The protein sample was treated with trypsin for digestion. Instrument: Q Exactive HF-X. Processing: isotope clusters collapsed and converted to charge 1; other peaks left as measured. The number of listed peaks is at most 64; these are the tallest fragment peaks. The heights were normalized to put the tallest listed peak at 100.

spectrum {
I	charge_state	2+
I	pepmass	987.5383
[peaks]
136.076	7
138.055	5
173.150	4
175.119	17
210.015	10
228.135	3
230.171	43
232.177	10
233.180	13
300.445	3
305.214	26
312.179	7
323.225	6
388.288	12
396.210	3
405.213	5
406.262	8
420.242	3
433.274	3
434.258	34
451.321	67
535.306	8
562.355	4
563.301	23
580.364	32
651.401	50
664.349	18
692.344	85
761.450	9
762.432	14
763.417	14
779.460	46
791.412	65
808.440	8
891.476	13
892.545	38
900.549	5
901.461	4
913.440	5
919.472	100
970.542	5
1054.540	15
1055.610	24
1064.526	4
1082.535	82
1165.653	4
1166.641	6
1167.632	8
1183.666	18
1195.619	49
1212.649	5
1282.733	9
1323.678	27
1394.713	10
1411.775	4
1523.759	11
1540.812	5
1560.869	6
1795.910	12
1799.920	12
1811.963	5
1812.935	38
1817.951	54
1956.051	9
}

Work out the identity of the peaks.
919.47 b5, 692.34 b3, 1082.54 b6, 451.32 y1, 791.41 b4, 651.40 y3, 1195.62 b7, 779.46 y4, 892.55 y5, 434.26 b1, 580.36 y2, 1323.68 b8, 305.21 intact tag, 1055.61 y6, 563.30 b2, 664.35 a3, 1183.67 y7, 1054.54 a6, 762.43 y4-NH3, 763.42 a4, 891.48 a5, 1523.76 b10, 1394.71 b9, 761.45 y4-H2O, 1282.73 y8, 1167.63 a7, 406.26 a1, 535.31 a2, 136.08 imm. Y, 1166.64 y7-NH3, 1540.81 y10, 405.21 int(QYI), 1064.53 b6-H2O, 562.36 y2-H2O, 1411.78 y9, 901.46 b5-H2O, 1165.65 y7-H2O, 228.14 int(VQ)

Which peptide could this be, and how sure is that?
(tmtpro)-EEEVQYIQAEK(tmtpro) [secure, 99%]

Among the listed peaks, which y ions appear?
y1, y2, y3, y4, y5, y6, y7, y8, y9 and y10.

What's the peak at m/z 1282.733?
The ion observed at m/z 1282.733 is y8. It represents the last 8 residues (VQYIQAEK), charge 1+.

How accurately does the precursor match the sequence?
A theoretical m/z of 987.5374 puts the error at +0.9 ppm.

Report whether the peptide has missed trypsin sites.
Zero.